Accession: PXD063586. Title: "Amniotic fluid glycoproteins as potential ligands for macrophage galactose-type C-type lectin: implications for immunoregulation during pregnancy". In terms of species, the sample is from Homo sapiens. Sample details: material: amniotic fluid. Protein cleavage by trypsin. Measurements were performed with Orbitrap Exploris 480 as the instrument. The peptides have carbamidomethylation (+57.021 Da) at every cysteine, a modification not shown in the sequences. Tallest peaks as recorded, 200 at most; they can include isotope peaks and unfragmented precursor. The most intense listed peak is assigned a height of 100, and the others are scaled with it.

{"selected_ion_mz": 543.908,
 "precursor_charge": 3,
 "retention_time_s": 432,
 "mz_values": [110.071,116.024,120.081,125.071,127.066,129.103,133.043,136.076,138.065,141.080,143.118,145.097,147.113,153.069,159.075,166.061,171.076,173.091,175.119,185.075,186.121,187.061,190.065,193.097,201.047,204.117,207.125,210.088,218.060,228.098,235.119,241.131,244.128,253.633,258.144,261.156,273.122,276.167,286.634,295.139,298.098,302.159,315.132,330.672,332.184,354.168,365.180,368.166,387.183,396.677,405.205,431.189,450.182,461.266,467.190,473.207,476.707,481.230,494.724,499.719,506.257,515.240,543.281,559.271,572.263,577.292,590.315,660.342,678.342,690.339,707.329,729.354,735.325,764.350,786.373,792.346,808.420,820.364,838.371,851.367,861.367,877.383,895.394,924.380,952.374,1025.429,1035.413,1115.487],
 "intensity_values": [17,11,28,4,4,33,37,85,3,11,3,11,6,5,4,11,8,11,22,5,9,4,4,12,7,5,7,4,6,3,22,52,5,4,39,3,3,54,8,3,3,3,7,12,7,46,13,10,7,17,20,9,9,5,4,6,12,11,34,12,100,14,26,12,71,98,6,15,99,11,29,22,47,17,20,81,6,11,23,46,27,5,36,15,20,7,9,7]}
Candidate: TRPCGYGCTATETR (almost certain, 99%)
PTMs: only the fixed ones | Elemental formula: C64H104N22O24S2 | Monoisotopic mass: 1628.7035 Da | Share of listed intensity explained: 61% | Bond coverage: 10 of 13 | Protein: Isthmin-2 (ISM2, Q6H9L7) | Protein's organism: Homo sapiens
Interpreted peaks: 506.257: y4 | 678.342: y6 | 577.292: y5 | 136.076: imm Y | 792.346: b7 | 572.263: b5 | 276.167: y2 | 241.131: b2-NH3 | 735.325: b6 | 133.043: imm C(cam) | 895.394: y8 | 707.329: a6 | 838.371: y7 | 175.119: y1 | 952.374: b8 | 405.205: y3 | 764.350: a7 | 396.677: b7 2+ | 924.380: a8 | 515.240: b4 | 330.672: y6-H2O 2+ | 145.097: int TA-CO | 173.091: int TA | 820.364: y7-H2O | 368.166: b6 2+ | 1035.413: b9-H2O | 286.634: b5 2+ | 1115.487: y10 | 218.060: int CG | 877.383: y8-H2O | 253.633: y4 2+ | 190.065: int CG-CO